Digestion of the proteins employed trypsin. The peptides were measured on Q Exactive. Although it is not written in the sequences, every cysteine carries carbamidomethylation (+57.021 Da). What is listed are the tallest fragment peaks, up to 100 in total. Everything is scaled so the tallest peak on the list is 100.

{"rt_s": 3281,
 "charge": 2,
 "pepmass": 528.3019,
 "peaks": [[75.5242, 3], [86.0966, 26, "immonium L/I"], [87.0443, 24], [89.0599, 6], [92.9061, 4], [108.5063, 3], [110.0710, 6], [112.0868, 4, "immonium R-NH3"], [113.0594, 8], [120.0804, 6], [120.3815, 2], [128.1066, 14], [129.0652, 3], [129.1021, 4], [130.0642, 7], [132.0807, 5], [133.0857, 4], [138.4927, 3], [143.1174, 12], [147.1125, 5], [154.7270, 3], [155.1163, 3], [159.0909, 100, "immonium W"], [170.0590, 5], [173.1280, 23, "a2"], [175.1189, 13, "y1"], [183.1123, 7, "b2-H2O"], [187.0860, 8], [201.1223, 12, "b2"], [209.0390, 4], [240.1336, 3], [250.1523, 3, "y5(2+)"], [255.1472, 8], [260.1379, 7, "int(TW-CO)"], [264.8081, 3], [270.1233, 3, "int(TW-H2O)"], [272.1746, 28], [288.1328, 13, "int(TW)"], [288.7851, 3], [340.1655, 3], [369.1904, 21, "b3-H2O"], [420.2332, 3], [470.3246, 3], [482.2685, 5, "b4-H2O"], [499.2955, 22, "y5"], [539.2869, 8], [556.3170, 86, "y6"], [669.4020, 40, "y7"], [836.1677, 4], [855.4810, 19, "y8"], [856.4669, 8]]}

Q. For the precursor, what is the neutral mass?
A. Subtract 1.00728 from the m/z and multiply the result by 2: 1054.589 Da.

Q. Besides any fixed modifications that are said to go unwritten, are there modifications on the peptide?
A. No.

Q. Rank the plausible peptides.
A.
#1 VTWIGPGGIR | 99%